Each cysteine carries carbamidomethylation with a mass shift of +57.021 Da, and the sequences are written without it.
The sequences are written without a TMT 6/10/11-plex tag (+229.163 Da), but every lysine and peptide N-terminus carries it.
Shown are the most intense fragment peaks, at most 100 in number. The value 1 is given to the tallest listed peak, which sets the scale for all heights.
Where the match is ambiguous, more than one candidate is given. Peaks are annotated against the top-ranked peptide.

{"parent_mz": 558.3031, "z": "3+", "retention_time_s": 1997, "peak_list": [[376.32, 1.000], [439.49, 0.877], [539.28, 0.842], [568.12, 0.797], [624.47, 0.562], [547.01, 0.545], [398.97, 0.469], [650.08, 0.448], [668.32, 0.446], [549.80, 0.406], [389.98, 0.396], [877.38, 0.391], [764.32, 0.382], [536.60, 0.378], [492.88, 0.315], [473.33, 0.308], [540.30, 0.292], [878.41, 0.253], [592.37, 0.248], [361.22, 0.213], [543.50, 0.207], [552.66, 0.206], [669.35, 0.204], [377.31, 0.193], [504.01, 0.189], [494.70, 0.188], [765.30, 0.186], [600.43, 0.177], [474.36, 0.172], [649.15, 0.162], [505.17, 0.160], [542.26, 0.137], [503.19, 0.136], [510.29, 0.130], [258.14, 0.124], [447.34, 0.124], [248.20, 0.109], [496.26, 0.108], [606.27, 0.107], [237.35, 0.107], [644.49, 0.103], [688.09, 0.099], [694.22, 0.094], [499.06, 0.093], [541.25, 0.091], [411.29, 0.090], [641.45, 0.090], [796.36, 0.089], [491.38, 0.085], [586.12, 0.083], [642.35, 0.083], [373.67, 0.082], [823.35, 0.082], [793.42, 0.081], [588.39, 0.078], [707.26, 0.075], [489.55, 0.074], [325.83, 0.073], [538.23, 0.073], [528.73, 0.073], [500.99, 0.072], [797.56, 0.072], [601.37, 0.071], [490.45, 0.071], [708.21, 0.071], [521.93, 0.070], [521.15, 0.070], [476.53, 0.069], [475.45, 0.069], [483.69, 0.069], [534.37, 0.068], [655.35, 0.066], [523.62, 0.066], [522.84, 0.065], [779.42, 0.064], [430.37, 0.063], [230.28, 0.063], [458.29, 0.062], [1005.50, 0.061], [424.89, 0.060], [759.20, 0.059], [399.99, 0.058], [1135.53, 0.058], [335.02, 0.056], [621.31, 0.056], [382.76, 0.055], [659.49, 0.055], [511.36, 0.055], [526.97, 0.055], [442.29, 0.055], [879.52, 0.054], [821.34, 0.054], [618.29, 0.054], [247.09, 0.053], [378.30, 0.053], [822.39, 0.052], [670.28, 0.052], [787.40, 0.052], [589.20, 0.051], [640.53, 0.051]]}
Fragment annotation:
- y1, 376.32
- y2, 539.28
- y3, 668.32
- y4, 796.36
- y4^2, 398.97
- y6^2, 483.69
- y7^2, 534.37
- b3, 606.27
- b4, 707.26
- b5, 764.32
- b5^2, 382.76
- b6, 877.38
- b6^2, 439.49
- b7, 1005.50
- b7^2, 503.19
- b8^2, 568.12
- b9^2, 649.15
- b5-H2O^2, 373.67
- y1+i, 377.31
- y2+i, 540.30
- y3+i, 669.35
- b5+i, 765.30
- b6+i, 878.41
Call: NFDTGLQEYK (99%)
Calculated monoisotopic mass: 1671.8874 Da; Mass error: +0.1 ppm; Bonds covered: 7 of 9; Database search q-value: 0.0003; Protein: Occludin (OCLN, Q16625); Protein positions: 435-444; Species: Homo sapiens; Order not shown by the fragments: N1-D3

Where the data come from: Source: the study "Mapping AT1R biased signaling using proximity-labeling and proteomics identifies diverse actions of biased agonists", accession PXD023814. In terms of species, the sample is from Homo sapiens. The study maps proteins near the angiotensin II type 1 receptor (AT1R) after stimulation with six ligands of different bias (full agonist, partial agonist, G protein-biased and beta-arrestin-biased agonists) at 90 s, 10 min and 60 min, using APEX peroxidase proximity labeling in receptor-overexpressing cells. Biotinylated proteins were enriched and quantified by multiplexed TMT proteomics, with four independent experiments per time point. Sample conditions: material: cells (streptavidin-enriched proximity-labeled proteins); genotype: doxycycline-inducible AT1R-APEX overexpression; extract: biotin-streptavidin enrichment; method: TMT multiplexed labeling, Orbitrap. Protease used: trypsin. Fragmentation was done with CID. Low-resolution MS/MS; allow 0.5 m/z on fragment masses.